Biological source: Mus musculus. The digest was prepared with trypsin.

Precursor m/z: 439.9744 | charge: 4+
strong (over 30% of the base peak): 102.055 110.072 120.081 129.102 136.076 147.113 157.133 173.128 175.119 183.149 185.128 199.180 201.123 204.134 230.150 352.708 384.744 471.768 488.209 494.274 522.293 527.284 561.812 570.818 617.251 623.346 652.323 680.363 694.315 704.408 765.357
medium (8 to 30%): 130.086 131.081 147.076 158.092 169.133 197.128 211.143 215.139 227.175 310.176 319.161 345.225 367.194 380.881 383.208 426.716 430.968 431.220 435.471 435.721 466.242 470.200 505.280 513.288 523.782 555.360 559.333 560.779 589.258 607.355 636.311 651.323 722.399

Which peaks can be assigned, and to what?
175.12: y1 +R
345.23: y3 +GI
555.36: y5 +PL
384.74: y7^2 +GR
471.77: y8^2 +C[Propionamide]
522.29: y9^2 +T
570.82: y10^2 +P
380.88: y10^3
488.21: b4
617.25: b5 +E
158.09: y1-NH3
513.29: y9-H2O^2
561.81: y10-H2O^2
470.20: b4-H2O
589.26: a5
435.47: parent-H2O^4
435.72: parent-NH3^4
102.06: Imm-E

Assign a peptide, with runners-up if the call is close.
TRDDEPTC[Propionamide]GRPLGIR (confidence 0.90)

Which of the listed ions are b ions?
b4 and b5.